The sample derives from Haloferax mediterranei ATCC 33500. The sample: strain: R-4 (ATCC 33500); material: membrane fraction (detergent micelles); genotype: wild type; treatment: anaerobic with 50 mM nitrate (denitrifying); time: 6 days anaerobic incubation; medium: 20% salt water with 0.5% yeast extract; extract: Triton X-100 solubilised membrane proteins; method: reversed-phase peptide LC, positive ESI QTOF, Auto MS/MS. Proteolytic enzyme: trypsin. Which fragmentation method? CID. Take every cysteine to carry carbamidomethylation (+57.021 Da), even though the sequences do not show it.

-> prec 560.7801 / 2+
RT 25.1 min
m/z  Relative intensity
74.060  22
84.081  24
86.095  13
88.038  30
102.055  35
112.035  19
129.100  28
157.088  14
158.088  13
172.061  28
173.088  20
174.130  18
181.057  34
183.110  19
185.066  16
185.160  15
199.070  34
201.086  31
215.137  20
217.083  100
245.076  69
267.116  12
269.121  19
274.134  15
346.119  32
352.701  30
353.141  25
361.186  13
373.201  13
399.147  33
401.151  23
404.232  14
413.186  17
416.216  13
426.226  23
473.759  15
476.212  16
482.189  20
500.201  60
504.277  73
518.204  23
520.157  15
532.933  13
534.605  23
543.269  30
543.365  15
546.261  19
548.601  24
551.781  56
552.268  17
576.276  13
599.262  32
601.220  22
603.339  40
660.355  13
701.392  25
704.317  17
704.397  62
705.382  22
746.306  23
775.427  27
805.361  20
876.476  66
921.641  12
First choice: DETATVTVER
Probability: 0.99
Next best: n/a
Modifications: none; Molecular formula: C45H77N13O20; Monoisotopic mass: 1119.5408 Da; Explained intensity: 48%; Bonds covered: 5 of 9; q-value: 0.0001; Species: Haloferax mediterranei; Observed mass: 1119.546 Da; Residues whose order the peaks leave open: D1-E2, T7-R10
Fragment assignments: [(217.083, "a2"), (504.277, "y4"), (245.076, "b2"), (876.476, "y8"), (704.397, "y6"), (500.201, "b5-H2O"), (551.781, "p-H2O^2+"), (603.339, "y5"), (102.055, "immonium E"), (399.147, "b4-H2O"), (346.119, "b3"), (599.262, "b6-H2O"), (88.038, "immonium D"), (352.701, "y6^2+"), (775.427, "y7"), (518.204, "b5"), (74.060, "immonium T"), (552.268, "p-NH3^2+")]